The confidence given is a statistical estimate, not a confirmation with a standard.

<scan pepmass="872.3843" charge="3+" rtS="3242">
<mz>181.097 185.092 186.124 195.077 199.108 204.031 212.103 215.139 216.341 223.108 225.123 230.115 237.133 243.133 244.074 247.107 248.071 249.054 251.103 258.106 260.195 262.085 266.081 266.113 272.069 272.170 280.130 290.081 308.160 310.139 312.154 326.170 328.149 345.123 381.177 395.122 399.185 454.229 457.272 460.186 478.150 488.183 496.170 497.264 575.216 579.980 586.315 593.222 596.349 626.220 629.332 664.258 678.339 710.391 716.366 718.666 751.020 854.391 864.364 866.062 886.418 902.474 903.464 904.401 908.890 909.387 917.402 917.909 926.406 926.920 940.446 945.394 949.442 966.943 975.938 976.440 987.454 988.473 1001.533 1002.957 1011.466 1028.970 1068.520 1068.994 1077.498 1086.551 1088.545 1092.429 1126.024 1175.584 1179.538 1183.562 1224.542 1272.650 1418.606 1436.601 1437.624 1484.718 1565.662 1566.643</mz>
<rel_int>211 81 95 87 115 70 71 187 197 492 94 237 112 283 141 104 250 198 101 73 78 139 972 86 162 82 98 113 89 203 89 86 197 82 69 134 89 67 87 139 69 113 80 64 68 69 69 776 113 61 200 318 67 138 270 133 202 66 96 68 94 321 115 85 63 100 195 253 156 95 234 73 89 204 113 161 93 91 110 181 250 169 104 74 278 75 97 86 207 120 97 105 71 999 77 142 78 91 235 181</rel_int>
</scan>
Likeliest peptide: SYSC[Carbamidomethyl]QVTHEGSTVEK[Carboxymethyl]TVAPTEC[Carbamidomethyl]S (prob. 70%)
Explained peaks: 223.108 is a2, 248.071 is y2-H2O, 251.103 is b2, 266.081 is y2, 310.139 is a3, 328.149 is int. PTE, 395.122 is y3, 399.185 is int. APTE, 488.183 is int. PTEC[Carbamidomethyl], 496.170 is y4, 575.216 is y5-H2O, 593.222 is y5, 626.220 is b5, 664.258 is y6, 864.364 is y8, 917.909 is b16-H2O^2, 926.920 is b16^2, 945.394 is b8-H2O, 976.440 is b17^2, 1002.957 is b18-H2O^2, 1092.429 is b9, 1179.538 is y10, 1418.606 is b13-H2O, 1436.601 is b13, 1565.662 is b14

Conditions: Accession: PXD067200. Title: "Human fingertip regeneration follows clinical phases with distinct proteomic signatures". This sample is of Homo sapiens origin. Experimental condition: material: wound fluid; clinical group: fingertip amputation wound; treatment: silicone finger cap. The protein sample was treated with trypsin for digestion. Analysis was carried out on Q Exactive HF.